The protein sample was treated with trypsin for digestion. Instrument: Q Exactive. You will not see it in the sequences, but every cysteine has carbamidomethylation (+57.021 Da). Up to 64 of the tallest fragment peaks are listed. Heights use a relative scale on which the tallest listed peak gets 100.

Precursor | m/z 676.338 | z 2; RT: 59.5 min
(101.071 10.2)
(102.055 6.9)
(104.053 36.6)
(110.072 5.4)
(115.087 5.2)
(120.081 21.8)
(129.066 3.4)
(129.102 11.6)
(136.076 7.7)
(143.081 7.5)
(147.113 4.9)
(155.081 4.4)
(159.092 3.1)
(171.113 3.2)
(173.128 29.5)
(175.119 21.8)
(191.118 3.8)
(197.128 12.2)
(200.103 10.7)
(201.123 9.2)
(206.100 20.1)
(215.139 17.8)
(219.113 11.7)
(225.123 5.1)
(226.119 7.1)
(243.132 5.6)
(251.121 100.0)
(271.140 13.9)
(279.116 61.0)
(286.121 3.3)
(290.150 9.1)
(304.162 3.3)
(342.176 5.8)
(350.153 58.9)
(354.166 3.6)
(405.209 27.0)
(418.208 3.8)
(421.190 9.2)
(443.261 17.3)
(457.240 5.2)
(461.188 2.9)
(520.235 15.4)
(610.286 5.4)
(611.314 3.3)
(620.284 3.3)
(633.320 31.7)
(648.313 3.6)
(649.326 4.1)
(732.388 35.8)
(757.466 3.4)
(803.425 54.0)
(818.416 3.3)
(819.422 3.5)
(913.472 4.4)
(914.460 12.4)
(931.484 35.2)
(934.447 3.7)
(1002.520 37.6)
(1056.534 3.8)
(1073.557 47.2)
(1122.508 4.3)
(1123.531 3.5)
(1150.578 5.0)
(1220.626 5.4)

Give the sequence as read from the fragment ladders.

The uncharged mass of the precursor at m/z 676.338 (2+) is 1350.661 Da.

y series, C-terminal end first, starting from the mass of water plus a proton (19.018):
y1 175.119: +156.101 = R
y2 304.162: +129.043 = E
y3 405.209: +101.047 = T
y4 520.235: +115.026 = D
y5 633.320: +113.085 = L/I
y6 732.388: +99.068 = V
y7 803.425: +71.037 = A
y8 931.484: +128.059 = Q
y9 1002.520: +71.036 = A
y10 1073.557: +71.037 = A
y11 1220.626: +147.069 = F
Step from the last y ion to MH+: 131.04 = M

For the b series, read from the N-terminus and start from a proton (1.007):
b2 279.116: +278.109 = tentatively D + Y, or F + M, order unknown
b3 350.153: +71.037 = A
b4 421.190: +71.037 = A
b6 620.284: +199.094 = tentatively A + Q, order unknown

The matched peptide reads MFAAQAVLDTER and has a calculated mass of 1350.660 Da. These steps cannot tell L from I.

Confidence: confident
Ions assigned: 101.071 (immonium Q), 102.055 (immonium E), 104.053 (immonium M), 115.087 (int AA-CO), 120.081 (immonium F), 143.081 (int AA), 171.113 (int AV), 175.119 (y1), 191.118 (int FA-CO), 200.103 (int AQ), 219.113 (int FA), 251.121 (a2), 271.140 (int AAQ), 279.116 (b2), 290.150 (int FAA), 304.162 (y2), 342.176 (int AAQA), 350.153 (b3), 405.209 (y3), 418.208 (int FAAQ), 421.190 (b4), 457.240 (y8-H2O++), 520.235 (y4), 620.284 (b6), 633.320 (y5), 732.388 (y6), 803.425 (y7), 913.472 (y8-H2O), 914.460 (y8-NH3), 931.484 (y8), 1002.520 (y9), 1056.534 (y10-NH3), 1073.557 (y10), 1220.626 (y11)